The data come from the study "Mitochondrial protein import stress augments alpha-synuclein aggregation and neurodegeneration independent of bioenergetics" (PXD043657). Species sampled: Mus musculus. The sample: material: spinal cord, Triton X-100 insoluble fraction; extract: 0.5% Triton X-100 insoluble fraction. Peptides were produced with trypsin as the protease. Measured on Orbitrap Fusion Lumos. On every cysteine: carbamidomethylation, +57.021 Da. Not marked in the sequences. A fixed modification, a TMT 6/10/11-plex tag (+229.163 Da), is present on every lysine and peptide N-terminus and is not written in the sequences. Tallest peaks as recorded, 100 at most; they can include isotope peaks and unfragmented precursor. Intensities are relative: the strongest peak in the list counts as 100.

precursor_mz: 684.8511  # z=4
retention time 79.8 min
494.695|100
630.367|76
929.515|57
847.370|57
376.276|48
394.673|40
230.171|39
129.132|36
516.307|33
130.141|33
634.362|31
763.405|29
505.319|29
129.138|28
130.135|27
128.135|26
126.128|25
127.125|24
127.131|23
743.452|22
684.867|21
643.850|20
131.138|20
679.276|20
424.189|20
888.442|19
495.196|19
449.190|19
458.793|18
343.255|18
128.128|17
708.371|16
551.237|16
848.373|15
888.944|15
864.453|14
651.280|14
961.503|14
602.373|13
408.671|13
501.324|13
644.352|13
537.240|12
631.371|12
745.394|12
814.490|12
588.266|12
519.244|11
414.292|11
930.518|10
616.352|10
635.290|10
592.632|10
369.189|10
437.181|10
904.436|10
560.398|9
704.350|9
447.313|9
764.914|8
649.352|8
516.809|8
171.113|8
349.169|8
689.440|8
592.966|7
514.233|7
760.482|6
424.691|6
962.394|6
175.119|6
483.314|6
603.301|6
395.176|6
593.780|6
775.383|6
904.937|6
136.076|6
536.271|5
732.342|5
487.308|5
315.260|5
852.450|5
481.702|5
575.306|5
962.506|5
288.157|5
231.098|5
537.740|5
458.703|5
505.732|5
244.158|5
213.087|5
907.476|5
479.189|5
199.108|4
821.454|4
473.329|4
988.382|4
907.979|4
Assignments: 126.128 reporter ion, 127.125 reporter ion, 127.131 reporter ion, 128.128 reporter ion, 128.135 reporter ion, 129.132 reporter ion, 129.138 reporter ion, 130.135 reporter ion, 130.141 reporter ion, 131.138 reporter ion, 230.171 whole tag, 244.158 y2-H2O++, 315.260 a1, 343.255 b1, 369.189 int(PDR), 376.276 y1, 414.292 b2, 473.329 a3, 479.189 int(PHED), 483.314 b3-H2O, 487.308 y2-H2O, 501.324 b3, 505.319 y2, 592.632 b14+++, 592.966 b14+++ isotope, 602.373 a4, 603.301 int(PDRPH), 616.352 y3-H2O, 630.367 b4, 631.371 b4 isotope, 634.362 y3, 649.352 b10++, 732.342 int(PDRPHE), 743.452 b5, 745.394 y4-H2O, 763.405 y4, 814.490 b6, 864.453 y5, 888.442 b14++, 888.944 b14++ isotope, 904.436 y13++, 904.937 y13++ isotope, 929.515 b7, 930.518 b7 isotope, 961.503 y6, 962.506 y6 isotope
Interpretation: LASELADPDRPHEDPTEEEK, probability 0.99
Mods: only the fixed ones; Molecular formula: C111[13C]8H188N28[15N]2O43; Calculated mass: 2735.3656 Da; Explained intensity: 55%; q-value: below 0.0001; Species: Mus musculus; Residues whose order the peaks leave open: P8-R10, P11-D14